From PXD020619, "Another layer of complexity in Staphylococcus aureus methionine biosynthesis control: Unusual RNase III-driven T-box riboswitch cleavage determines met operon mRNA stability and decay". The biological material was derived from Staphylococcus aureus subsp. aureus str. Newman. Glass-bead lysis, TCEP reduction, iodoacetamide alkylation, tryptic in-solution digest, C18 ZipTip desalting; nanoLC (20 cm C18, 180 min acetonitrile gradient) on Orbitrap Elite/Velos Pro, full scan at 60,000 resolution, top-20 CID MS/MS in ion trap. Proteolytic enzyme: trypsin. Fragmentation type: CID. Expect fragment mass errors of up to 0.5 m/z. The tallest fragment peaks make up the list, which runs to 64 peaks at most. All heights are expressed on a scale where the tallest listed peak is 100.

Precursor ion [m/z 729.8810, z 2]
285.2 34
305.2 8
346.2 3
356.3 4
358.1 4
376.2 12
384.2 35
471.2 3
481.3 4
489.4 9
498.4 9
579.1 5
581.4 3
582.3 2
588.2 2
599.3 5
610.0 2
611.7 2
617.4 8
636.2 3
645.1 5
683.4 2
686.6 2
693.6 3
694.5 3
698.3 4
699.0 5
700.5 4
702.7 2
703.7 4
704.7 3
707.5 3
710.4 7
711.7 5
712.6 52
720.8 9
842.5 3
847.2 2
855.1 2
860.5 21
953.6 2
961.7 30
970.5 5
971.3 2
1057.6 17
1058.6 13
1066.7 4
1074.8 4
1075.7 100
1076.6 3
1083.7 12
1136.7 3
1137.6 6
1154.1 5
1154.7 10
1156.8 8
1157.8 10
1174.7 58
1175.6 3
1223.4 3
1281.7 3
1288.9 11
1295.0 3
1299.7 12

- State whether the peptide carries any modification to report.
  Yes, the peptide bears carbamidomethylation on the N-terminus.

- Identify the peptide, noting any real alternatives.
  1) (cam)-INVNTENQIASAK: 0.85
2) none of these: 0.15

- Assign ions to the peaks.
  285.2 b2 | 305.2 y3 | 356.3 a3 | 376.2 y4 | 384.2 b3 | 489.4 y5 | 498.4 b4 | 581.4 b5-18 | 617.4 y6 | 645.1 y12(2+) | 700.5 a6 | 710.4 b6-18 | 720.8 p-18(2+) | 860.5 y8 | 953.6 b8-17 | 961.7 y9 | 970.5 b8 | 971.3 b8 M+1 | 1057.6 y10-18 | 1058.6 y10-18 M+1 | 1066.7 b9-17 | 1075.7 y10 | 1076.6 y10 M+1 | 1083.7 b9 | 1136.7 b10-18 | 1137.6 b10-17 | 1154.7 b10 | 1156.8 y11-18 | 1157.8 y11-17 | 1174.7 y11 | 1175.6 y11 M+1 | 1288.9 y12

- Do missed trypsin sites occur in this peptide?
  Count: 0.

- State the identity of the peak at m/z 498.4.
  Assignment for m/z 498.4: b4, i.e. the first 4 residues (INVN), charge 1+.

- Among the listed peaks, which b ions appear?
  b2, b3, b4, b8, b9 and b10.

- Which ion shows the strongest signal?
  m/z: 1075.7 | Ion: y10 | Description: the last 10 residues (NTENQIASAK), charge 1+